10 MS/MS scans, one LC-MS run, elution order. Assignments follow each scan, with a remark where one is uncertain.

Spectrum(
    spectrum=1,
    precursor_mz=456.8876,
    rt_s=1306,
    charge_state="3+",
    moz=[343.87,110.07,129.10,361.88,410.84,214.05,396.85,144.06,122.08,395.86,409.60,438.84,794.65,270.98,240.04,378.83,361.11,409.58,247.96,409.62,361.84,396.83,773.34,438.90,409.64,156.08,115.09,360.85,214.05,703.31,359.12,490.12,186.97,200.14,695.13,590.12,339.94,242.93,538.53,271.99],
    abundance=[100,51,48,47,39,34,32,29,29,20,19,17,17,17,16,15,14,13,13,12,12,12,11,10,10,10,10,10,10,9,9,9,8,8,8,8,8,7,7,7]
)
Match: unidentified

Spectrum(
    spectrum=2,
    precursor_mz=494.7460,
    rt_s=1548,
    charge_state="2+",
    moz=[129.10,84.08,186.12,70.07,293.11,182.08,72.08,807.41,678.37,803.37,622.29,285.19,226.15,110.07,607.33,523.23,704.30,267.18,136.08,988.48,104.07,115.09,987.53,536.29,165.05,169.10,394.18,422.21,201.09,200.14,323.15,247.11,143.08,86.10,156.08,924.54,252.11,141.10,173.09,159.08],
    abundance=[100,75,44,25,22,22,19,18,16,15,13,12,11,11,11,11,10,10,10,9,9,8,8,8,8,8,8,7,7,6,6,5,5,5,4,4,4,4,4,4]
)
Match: GKVGGHAAEY
Conf.: 0.98
Theoretical neutral mass: 987.4774 Da
Intensity explained: 60%
Cleavages seen: 6 of 9
Species: Bos taurus
Order taken from the database: G1-K2, G4-H6
Annotation: immonium K-NH3 at 84.08 | b2 at 186.12 | y2-H2O at 293.11 | y1 at 182.08 | immonium V at 72.08 | b9 at 807.41 | b8 at 678.37 | y8 at 803.37 | b3 at 285.19 | immonium H at 110.07 | b7 at 607.33 | y7 at 704.30 | b3-H2O at 267.18 | immonium Y at 136.08 | precursor at 988.48 | internal AA-CO at 115.09 | b6 at 536.29 | b2-NH3 at 169.10 | internal AE at 201.09 | internal GGHA at 323.15 | internal AA at 143.08 | internal GGH at 252.11 | internal AE-CO at 173.09

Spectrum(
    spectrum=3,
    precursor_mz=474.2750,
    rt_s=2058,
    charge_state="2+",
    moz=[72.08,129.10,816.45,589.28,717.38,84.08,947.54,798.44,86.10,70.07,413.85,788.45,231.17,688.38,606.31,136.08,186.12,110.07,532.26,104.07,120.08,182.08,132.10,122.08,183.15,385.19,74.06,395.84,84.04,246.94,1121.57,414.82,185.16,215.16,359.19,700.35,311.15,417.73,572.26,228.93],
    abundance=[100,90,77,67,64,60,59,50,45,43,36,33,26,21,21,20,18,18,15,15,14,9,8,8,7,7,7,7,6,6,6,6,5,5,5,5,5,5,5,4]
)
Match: RNNFGKVL
Conf.: 0.90
Theoretical neutral mass: 946.5348 Da
Intensity explained: 65%
Cleavages seen: 5 of 7
Species: Homo sapiens
Order taken from the database: R1-N3
Annotation: immonium V at 72.08 | b7 at 816.45 | b5 at 589.28 | b6 at 717.38 | immonium K-NH3 at 84.08 | precursor at 947.54 | b7-H2O at 798.44 | immonium L/I at 86.10 | a7 at 788.45 | y2 at 231.17 | internal GK at 186.12 | b4 at 532.26 | immonium F at 120.08 | y1 at 132.10 | b3 at 385.19 | b6++ at 359.19 | b6-NH3 at 700.35 | b5-NH3 at 572.26

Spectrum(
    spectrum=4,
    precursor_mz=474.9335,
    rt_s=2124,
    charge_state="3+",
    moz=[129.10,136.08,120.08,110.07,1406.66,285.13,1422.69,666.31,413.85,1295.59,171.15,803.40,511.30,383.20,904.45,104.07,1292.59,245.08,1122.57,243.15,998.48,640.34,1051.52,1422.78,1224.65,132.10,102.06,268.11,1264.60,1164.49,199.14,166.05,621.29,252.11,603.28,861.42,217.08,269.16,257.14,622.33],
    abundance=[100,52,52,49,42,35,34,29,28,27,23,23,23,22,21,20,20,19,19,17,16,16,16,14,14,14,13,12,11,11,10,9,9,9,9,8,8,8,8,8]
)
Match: no reliable match
Some peaks fit a peptide that may have been co-isolated: KDEFTYEKGGHL, charge 3, m/z 475.23; its peaks: y1 at 132.10 | y2 at 269.16 | y4 at 383.20 | y5 at 511.30 | b5 at 621.29 | y6 at 640.34 | y7 at 803.40 | y8 at 904.45 | y9 at 1051.52 | b11 at 1292.59 | y11 at 1295.59

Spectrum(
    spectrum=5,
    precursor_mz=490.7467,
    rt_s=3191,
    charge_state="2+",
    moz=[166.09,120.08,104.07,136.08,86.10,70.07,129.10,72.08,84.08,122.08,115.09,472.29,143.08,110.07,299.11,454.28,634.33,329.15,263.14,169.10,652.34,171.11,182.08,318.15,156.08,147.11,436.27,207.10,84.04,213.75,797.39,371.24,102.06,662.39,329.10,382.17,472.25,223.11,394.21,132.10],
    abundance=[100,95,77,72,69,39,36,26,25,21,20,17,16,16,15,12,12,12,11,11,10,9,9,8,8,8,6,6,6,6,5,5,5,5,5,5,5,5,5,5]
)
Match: IGHSIGSYF
Conf.: 0.60
Annotation: y1 at 166.09 | immonium F at 120.08 | immonium Y at 136.08 | immonium L/I at 86.10 | immonium H at 110.07 | b7-H2O at 634.33 | y2 at 329.15 | b7 at 652.34 | b2 at 171.11 | b8-H2O at 797.39

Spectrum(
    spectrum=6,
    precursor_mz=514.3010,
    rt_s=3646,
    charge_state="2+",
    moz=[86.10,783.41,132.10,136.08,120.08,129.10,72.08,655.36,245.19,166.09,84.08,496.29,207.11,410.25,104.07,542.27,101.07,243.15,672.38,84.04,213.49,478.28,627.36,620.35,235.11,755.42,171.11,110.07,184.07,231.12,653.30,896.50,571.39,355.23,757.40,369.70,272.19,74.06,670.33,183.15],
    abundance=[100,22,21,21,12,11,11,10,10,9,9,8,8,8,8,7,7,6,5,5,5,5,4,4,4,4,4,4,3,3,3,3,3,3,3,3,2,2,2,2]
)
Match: YAGHLIQIL
Conf.: 0.90
Theoretical neutral mass: 1026.5862 Da
Intensity explained: 64%
Cleavages seen: 5 of 8
Species: Homo sapiens
Order taken from the database: Y1-A2, G3-L5
Annotation: immonium L/I at 86.10 | b7 at 783.41 | y1 at 132.10 | immonium Y at 136.08 | b6 at 655.36 | y2 at 245.19 | a2 at 207.11 | b5 at 542.27 | immonium Q at 101.07 | immonium Q-NH3 at 84.04 | a6 at 627.36 | b2 at 235.11 | a7 at 755.42 | immonium H at 110.07 | b8 at 896.50 | y3-H2O at 355.23

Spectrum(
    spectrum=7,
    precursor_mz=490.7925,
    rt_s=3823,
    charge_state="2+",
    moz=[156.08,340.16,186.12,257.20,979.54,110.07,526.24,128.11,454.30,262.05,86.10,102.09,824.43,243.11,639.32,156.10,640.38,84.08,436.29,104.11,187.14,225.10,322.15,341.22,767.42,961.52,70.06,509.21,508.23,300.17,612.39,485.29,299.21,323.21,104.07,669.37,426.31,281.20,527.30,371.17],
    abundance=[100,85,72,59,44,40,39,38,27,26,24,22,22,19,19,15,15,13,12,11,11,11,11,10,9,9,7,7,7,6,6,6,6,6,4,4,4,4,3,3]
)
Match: unassigned

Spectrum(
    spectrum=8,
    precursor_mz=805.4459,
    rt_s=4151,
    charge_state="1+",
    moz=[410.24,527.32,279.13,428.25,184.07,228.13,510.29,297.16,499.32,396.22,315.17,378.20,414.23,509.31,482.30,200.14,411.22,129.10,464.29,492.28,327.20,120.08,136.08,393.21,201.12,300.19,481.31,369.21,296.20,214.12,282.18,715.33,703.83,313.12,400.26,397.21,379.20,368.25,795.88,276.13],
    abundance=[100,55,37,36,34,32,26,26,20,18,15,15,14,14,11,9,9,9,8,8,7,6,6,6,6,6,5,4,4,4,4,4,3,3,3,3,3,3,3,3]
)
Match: NVTLVPY
Conf.: 0.55
Close rivals: KADLVPY - 0.30
Different peptides fit this precursor.
Annotation (first sequence): b4-H2O at 410.24 | b5 at 527.32 | y2 at 279.13 | b4 at 428.25 | b5-NH3 at 510.29 | a5 at 499.32 | b3 at 315.17 | y3 at 378.20 | b5-H2O at 509.31 | b4-NH3 at 411.22 | immonium Y at 136.08 | internal VT at 201.12 | b2 at 214.12 | a4 at 400.26

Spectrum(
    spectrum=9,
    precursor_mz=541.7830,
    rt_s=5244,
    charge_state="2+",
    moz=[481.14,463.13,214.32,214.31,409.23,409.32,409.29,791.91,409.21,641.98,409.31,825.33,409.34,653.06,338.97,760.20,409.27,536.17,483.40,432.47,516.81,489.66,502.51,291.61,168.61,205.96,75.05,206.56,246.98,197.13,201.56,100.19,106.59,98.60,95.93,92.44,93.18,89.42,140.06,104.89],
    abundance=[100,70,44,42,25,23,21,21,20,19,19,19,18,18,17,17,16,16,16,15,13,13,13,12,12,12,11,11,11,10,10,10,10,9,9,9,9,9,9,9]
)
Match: unknown

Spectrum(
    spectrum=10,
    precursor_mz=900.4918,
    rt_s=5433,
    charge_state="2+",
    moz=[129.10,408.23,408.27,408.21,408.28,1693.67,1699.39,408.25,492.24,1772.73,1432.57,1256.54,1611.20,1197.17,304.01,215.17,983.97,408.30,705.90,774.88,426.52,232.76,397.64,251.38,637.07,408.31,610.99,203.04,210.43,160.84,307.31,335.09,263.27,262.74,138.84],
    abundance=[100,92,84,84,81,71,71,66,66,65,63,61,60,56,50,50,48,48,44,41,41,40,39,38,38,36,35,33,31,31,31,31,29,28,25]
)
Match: no peptide assigned

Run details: The study covers Homo sapiens and Human immunodeficiency virus 1. Conditions of this sample: strain: CD4.221-C*12:02; material: B lymphoblastoid cells; treatment: HIV-1 NL4-3 PolV472A infection; genotype: virus Pol V472A mutant; time: 3 days post infection; extract: HLA class I peptides (W6/32 immunoprecipitation); fraction: odd fraction pool. The spectra come from peptides that were not subjected to protease digestion. The mass spectrometer was Q Exactive HF.